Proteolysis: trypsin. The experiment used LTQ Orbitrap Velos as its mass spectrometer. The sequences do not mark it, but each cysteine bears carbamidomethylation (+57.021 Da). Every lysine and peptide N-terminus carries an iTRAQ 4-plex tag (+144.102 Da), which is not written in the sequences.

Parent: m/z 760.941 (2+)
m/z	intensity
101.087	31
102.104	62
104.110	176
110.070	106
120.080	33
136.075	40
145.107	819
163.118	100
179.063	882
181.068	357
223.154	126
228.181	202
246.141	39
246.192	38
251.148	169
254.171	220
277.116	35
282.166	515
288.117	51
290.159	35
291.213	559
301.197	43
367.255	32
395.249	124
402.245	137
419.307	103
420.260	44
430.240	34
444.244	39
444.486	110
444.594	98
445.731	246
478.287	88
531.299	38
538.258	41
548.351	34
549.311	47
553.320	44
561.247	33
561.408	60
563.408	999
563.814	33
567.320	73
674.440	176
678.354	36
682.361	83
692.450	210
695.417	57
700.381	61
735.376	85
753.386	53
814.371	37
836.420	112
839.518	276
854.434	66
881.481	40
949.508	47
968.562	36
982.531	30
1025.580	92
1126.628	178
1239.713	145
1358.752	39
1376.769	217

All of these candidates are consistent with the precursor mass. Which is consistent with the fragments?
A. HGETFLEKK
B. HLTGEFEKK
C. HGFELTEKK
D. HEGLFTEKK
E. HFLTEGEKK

B - HLTGEFEKK. b and y ion matches: 5 for A, 14 for B, 5 for C, 5 for D and 5 for E.

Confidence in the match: 99%
Fragment matches:
291.213	y1
563.408	y2
692.450	y3
839.518	y4
420.260	y4²⁺
968.562	y5
1025.580	y6
1126.628	y7
563.814	y7²⁺
1239.713	y8
282.166	b1
395.249	b2
553.320	b4
682.361	b5
674.440	y3-H2O
478.287	b3-H2O
254.171	a1
367.255	a2
277.116	int(EF)
288.117	int(TGE)
402.245	int(EK)
531.299	int(FEK-H2O)
549.311	int(FEK)
678.354	int(EFEK)
110.070	imm(H)
120.080	imm(F)
145.107	cleaved tag